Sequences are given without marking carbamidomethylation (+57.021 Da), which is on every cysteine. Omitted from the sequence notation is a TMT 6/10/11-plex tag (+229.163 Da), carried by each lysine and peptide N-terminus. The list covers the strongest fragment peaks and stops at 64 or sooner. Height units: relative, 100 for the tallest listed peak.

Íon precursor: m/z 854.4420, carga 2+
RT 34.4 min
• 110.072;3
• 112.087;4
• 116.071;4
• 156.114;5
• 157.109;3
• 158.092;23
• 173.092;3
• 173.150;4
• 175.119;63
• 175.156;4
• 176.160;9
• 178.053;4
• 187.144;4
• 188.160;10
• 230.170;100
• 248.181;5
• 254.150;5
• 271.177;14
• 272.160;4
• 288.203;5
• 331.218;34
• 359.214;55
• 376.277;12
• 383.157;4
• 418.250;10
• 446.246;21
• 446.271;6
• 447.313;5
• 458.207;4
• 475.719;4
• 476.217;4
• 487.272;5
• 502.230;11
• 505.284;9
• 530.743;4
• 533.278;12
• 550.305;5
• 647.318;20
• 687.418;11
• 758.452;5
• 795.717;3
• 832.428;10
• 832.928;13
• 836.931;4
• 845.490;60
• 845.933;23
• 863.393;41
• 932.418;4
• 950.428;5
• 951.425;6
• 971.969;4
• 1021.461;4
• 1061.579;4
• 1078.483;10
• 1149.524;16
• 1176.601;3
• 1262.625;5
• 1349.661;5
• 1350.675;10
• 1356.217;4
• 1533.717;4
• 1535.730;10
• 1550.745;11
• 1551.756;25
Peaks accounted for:
y1 +R: 175.119
y2 +L: 288.203
y4 +GT: 446.271
y7 +GAL: 687.418
y8 +A: 758.452
y9 +S: 845.490
y14: 1349.661
b1 +E: 359.214
b2 +S: 446.246
b3 +S: 533.278
b4 +N: 647.318
b6 +TD: 863.393
b7 +S: 950.428
b8 +A: 1021.461
b9 +G: 1078.483
b10 +A: 1149.524
b11 +L: 1262.625
y1-18: 157.109
y1-17: 158.092
y2-17: 271.177
b7-18: 932.418
a1: 331.218
a2: 418.250
a3: 505.284
precursor-17^2+: 845.933
internal-LGT-18: 254.150
internal-LGT: 272.160
R-17 immonium: 112.087
intact tag: 230.170
b7 iso1: 951.425
Interpretation: ESSNTDSAGALGTLR [99%]
Mods: only the fixed ones
Backbone bonds with an ion: 12 of 14
Protein match: Nitric oxide synthase 3 (Nos3, P70313)
Observed mass: 1706.869 Da
Order taken from the database: T5-D6, G12-T13

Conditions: The sample was taken from Mus musculus. Experimental condition: strain: C57BL/6 background; material: tibialis anterior muscle; health: mixed: healthy and Duchenne muscular dystrophy models; time: 16 weeks of age; multiplexed genotypes: wild type, mdx, mdx52 (3 mice each); fraction: IEF fraction 31. Peptides were generated by digestion with trypsin. Instrument: Q Exactive, HCD.